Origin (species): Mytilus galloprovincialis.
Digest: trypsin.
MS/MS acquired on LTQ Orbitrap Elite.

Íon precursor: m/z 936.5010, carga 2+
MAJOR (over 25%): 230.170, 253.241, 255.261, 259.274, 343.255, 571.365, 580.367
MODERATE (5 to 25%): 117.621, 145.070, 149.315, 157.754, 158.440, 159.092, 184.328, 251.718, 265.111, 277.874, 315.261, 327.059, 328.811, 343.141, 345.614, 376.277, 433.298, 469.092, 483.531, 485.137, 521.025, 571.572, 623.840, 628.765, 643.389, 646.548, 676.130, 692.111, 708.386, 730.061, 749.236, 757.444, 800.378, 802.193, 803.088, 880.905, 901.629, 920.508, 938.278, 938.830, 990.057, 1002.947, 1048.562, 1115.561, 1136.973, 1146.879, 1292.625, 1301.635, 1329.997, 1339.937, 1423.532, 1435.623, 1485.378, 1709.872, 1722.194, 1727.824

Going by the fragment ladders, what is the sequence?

Neutral precursor mass: 1870.987 Da, from m/z 936.5010 at charge 2+.

Beginning at water plus a proton (19.018), read the y ions from the C-terminus:
y1 376.277: +357.259 = K(+229.16)
y2 433.298: +57.021 = G
y3 580.367: +147.069 = F
y ion 1115.561: +535.194 = a gap, not read here
y ion 1301.635: +186.074 = W
Gap from the last y ion to MH+: 570.36 = a gap, not read here

b ions: N-terminus first, starting mass one proton (1.007):
b1 343.255: +342.248 = L/I with the terminal +229.16
b3 571.365: +228.110 = a gap that fits D + L/I, or E + V, or M + P (order open)
b4 757.444: +186.079 = W
b5 920.508: +163.064 = Y
b6 1048.562: +128.054 = Q
b8 1292.625: +244.063 = a gap that fits D + E (order open)
Interval from the last b ion to the full peptide (MH+ less H2O): 561.36 = a gap, not read here

From these steps alone: [TMT6plex]-L[228.110 Da]WYQ[244.063 Da]FGK[TMT6plex]. Mass does not tell L from I, so L stands for either.

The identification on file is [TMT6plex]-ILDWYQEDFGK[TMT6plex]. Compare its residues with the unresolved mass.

LD weighs 228.111, for the gap of 228.110.
ED weighs 244.070, for the gap of 244.063.
Total: 1870.987 Da calculated, 1870.987 Da from the precursor.

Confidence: secure, 99%
Labelled peaks:
159.09 → imm. W
230.17 → tag ion
315.26 → a(1)
343.26 → b(1)
376.28 → y(1)
433.30 → y(2)
571.37 → b(3)
580.37 → y(3)
757.44 → b(4)
920.51 → b(5)
1048.56 → b(6)
1115.56 → y(7)
1292.63 → b(8)
1301.64 → y(8)